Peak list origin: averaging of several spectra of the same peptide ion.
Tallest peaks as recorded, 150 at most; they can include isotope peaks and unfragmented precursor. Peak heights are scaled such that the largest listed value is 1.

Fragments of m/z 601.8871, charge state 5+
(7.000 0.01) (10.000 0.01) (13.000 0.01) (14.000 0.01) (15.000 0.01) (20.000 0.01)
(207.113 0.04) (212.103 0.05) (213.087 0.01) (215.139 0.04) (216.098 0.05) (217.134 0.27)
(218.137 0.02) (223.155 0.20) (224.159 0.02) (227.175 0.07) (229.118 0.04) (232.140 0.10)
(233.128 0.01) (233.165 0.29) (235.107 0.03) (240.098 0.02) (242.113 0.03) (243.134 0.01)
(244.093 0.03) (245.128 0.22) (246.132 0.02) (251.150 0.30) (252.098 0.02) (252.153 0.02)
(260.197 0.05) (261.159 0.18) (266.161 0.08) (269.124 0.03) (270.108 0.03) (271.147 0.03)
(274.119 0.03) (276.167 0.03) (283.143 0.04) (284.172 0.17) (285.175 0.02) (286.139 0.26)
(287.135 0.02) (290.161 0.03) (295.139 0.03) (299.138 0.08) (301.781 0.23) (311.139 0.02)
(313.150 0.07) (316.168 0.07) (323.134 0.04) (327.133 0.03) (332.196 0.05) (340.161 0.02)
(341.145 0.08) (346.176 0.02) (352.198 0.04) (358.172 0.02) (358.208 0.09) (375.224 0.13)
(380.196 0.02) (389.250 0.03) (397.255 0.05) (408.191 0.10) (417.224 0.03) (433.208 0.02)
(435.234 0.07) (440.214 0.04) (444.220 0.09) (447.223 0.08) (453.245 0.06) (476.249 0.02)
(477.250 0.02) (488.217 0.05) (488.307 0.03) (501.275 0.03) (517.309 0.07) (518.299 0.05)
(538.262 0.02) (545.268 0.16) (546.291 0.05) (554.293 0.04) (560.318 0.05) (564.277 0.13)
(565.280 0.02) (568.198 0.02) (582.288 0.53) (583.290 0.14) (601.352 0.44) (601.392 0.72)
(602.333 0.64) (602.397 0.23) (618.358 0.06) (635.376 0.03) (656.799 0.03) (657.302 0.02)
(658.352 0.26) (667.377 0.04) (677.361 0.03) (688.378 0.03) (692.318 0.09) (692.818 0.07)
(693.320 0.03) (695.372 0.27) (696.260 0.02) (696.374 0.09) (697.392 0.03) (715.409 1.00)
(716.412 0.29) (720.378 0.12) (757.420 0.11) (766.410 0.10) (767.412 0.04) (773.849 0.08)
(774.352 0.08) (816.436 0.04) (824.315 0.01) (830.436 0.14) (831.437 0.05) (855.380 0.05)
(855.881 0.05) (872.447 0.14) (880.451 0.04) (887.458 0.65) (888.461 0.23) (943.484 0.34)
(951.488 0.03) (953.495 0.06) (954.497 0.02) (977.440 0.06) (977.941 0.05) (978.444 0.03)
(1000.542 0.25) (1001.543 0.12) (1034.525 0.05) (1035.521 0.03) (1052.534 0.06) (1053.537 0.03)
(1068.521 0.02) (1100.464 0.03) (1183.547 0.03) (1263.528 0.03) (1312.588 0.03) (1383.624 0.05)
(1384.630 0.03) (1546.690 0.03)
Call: HITTEIANATPFYYAEDDHQQYLHK
Confidence: 0.99
PTMs: none
Calculated mass: 3004.3992 Da
Backbone bonds with an ion: 21 of 24
Protein match: Peptide methionine sulfoxide reductase MsrA (msrA, P0A744)
Organism: Escherichia coli
Interpreted peaks: a2+ at 223.155; a2+ isotope at 224.159; b2+ at 251.150; b2+ isotope at 252.153; y2-H2O+ at 266.161; int. NAT-H2O at 269.124; y2+ at 284.172; y2+ isotope at 285.175; int. NAT at 287.135; int. TPF at 346.176; b3+ at 352.198; int. ANAT at 358.172; y3+ at 397.255; int. PFY at 408.191; b4-H2O+ at 435.234; b4+ at 453.245; b9++ at 476.249; y7++ at 477.250; a5+ at 554.293; y4+ at 560.318; b5-H2O+ at 564.277; b5-H2O+ isotope at 565.280; b5+ at 582.288; b5+ isotope at 583.290; y10++ at 656.799; y10++ isotope at 657.302; a6+ at 667.377; b6-H2O+ at 677.361; y5+ at 688.378; y11++ at 692.318; y11++ isotope at 692.818; y11++ 2nd isotope at 693.320; b6+ at 695.372; b6+ isotope at 696.374; b7+ at 766.410; b7+ isotope at 767.412; y12++ at 773.849; y12++ isotope at 774.352; y6+ at 816.436; y13++ at 855.380; y13++ isotope at 855.881; b8+ at 880.451; b9+ at 951.488; y7+ at 953.495; y7+ isotope at 954.497; y15++ at 977.440; y15++ isotope at 977.941; y15++ 2nd isotope at 978.444; b10-H2O+ at 1034.525; b10-H2O+ isotope at 1035.521; b10+ at 1052.534; b10+ isotope at 1053.537; y8+ at 1068.521; y9+ at 1183.547; y10+ at 1312.588; y11+ at 1383.624; y11+ isotope at 1384.630; y12+ at 1546.690

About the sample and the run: Taxonomy: Escherichia coli. The technique used to fragment the peptides was HCD.